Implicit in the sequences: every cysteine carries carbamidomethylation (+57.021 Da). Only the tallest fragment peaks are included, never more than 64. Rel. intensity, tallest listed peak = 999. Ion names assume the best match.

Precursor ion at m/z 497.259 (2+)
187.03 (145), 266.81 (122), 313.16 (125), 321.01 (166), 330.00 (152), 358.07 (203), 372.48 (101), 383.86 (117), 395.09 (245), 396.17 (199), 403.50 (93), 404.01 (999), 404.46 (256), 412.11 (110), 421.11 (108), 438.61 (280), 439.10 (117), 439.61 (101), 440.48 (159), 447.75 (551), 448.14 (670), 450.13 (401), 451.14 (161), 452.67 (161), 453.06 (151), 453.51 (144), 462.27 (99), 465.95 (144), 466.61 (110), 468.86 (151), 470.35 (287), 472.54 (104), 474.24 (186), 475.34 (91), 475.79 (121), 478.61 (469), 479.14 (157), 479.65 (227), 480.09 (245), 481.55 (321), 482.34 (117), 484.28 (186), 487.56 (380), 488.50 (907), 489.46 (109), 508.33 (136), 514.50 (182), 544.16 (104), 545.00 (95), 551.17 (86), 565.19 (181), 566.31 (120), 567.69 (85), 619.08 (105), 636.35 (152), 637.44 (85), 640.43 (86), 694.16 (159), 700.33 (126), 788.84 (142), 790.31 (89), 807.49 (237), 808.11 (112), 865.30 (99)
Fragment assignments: 404.01 is y7++, 488.50 is p-H2O++, 448.14 is y8++, 450.13 is y3, 807.49 is y7, 358.07 is b4, 565.19 is y4, 451.14 is y3 M+1, 636.35 is y5, 187.03 is b2, 700.33 is b7, 412.11 is b5-NH3, 544.16 is b6
Peptide: VSNGADRFK
Match probability: 99%
Mods: none | Formula: C42H68N14O14 | Calculated monoisotopic mass: 992.5039 Da | Share of listed intensity explained: 34% | Bonds covered: 6 of 8 | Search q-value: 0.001 | Measured neutral mass: 992.503 Da | Order not fixed by the main ion series: N3-G4, F8-K9

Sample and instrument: The sample originates from Dyscophus guineti. Recorded for this sample: time: adult. Protein cleavage by trypsin. MS/MS acquired on Q Exactive. Fragment masses are of low resolution, good to about 0.5 m/z.